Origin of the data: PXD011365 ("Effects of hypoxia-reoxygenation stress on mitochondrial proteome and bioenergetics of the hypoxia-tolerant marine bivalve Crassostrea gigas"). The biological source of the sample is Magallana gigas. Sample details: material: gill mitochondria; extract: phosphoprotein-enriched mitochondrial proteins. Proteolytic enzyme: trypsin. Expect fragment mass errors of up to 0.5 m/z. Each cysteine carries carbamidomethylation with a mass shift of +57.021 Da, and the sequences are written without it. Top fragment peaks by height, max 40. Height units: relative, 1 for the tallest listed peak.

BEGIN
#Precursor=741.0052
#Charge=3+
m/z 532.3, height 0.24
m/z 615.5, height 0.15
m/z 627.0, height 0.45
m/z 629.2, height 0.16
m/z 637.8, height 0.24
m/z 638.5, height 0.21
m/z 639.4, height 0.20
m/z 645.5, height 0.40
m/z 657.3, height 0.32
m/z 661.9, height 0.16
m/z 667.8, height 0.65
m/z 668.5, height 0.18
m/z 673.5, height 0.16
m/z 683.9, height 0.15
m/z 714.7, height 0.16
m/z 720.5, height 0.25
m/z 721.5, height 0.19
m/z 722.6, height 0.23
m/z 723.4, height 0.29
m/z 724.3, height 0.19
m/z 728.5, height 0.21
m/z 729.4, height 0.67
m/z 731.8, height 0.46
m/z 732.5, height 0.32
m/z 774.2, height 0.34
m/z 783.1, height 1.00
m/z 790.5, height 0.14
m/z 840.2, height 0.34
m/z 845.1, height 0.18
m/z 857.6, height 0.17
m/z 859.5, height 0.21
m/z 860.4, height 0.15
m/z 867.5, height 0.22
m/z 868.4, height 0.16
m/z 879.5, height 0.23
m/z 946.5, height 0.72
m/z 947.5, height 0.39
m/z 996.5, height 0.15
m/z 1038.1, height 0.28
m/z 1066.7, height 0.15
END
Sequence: DSPENNPNTPFEFTQENIK - 0.90
Monoisotopic mass: 2219.9971 Da
Precursor error: -1.5 ppm
Neutral mass: 2219.994 Da
Residues the ladder does not order: D1-N5, P7-T9, F11-E12, T14-I18
Ion assignments:
m/z 732.5: y(6)
m/z 879.5: y(7)
m/z 627.0: y(10)^2+
m/z 783.1: y(13)^2+
m/z 840.2: y(14)^2+
m/z 657.3: b(6)
m/z 1066.7: b(10)
m/z 1038.1: b(18)^2+